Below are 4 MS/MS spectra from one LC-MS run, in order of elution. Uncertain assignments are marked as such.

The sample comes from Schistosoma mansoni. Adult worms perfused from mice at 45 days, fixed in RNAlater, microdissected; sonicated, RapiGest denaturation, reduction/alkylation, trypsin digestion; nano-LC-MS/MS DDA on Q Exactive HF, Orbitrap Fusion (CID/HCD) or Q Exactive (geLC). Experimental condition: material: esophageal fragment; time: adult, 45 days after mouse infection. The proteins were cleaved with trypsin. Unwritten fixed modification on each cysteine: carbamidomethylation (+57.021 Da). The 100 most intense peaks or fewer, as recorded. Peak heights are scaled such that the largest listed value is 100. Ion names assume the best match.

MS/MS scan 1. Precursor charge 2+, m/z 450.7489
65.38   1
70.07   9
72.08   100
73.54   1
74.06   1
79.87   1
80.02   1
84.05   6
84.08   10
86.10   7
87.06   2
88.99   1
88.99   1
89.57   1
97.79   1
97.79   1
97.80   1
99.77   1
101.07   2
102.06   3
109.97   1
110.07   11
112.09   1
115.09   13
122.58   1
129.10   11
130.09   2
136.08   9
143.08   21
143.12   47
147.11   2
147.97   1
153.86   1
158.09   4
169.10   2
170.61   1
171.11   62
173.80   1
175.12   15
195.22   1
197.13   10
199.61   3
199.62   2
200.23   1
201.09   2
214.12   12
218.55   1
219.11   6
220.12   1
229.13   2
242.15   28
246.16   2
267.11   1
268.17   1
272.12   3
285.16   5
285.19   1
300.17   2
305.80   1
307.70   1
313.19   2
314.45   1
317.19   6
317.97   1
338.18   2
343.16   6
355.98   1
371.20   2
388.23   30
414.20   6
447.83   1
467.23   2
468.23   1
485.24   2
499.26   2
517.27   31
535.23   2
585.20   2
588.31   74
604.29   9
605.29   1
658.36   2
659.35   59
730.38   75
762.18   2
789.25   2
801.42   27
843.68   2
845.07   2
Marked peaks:
175.12 y1
246.16 y2
317.19 y3
388.23 y4
517.27 y5
588.31 y6
659.35 y7
730.38 y8
801.42 y9
171.11 b2
242.15 b3
313.19 b4
158.09 y1-NH3
229.13 y2-NH3
300.17 y3-NH3
371.20 y4-NH3
499.26 y5-H2O
143.12 a2
285.19 a4
115.09 int AA-CO
143.08 int AA
201.09 int AE
214.12 int AAA
272.12 int AAE
285.16 int AAAA
343.16 int AAAE
72.08 imm V
84.05 imm E-H2O
102.06 imm E
112.09 imm R-NH3
Peptide: VAAAAEAAAR (very strong, 99%)

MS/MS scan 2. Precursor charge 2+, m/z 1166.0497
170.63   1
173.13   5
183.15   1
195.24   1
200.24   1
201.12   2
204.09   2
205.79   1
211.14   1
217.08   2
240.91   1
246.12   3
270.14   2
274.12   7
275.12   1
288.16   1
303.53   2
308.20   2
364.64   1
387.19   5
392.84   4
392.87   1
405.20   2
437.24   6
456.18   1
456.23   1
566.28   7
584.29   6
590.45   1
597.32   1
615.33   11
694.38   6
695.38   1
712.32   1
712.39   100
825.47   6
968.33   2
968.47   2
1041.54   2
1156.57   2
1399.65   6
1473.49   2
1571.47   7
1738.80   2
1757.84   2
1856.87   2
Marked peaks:
405.20 y3
615.33 y5
712.39 y6
825.47 y7
1041.54 y9
1156.57 y10
1399.65 y12
201.12 b2
288.16 b3
387.19 y3-H2O
597.32 y5-H2O
694.38 y6-H2O
1738.80 y15-H2O
270.14 b3-H2O
456.23 b4-H2O
173.13 a2
183.15 int LP-CO
211.14 int LP
217.08 int TD
246.12 int SW-CO
274.12 int SW
308.20 int LPP
437.24 int ELPP
566.28 int PPIEE
275.12 int SW iso1
695.38 y6-H2O iso1
Peptide: TVSWTDELNEDSELPPIEEK (strong, 90%)

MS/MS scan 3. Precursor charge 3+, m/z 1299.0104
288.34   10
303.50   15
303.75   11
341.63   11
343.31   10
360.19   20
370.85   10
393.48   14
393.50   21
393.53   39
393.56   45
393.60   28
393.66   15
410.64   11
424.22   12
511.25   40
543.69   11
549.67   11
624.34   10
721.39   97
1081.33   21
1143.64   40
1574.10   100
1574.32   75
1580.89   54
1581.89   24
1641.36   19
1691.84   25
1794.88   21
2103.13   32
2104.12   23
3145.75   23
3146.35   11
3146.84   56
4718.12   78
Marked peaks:
424.22 y3
511.25 y4
624.34 y5
721.39 y6
1143.64 b11
1580.89 b15
2103.13 b19
360.19 int PVY
1581.89 b15 iso1
2104.12 b19 iso1
Peptide: VLISDSLATSRPVIQPVYYPNEINEIFDPISYNK (weak, 60%)

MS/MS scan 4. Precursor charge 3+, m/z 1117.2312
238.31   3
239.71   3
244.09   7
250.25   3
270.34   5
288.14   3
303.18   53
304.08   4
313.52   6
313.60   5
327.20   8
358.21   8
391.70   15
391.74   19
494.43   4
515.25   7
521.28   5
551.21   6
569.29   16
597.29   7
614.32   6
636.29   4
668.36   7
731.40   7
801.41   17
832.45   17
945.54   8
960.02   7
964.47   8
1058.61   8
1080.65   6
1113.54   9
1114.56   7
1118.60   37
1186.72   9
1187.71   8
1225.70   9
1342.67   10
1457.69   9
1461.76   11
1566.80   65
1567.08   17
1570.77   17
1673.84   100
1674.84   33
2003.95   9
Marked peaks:
303.18 y2
731.40 y6
832.45 y7
945.54 y8
1058.61 y9
1186.72 y10
1461.76 y12
1673.84 y14
2003.95 y17
614.32 b6
597.29 b6-NH3
244.09 int EN
327.20 int NLV
358.21 int PIF
521.28 int YPIF
1674.84 y14 iso1
Peptide: VSAENLVYPIFLSQDPDCDKIITSLIDQR (strong, 90%)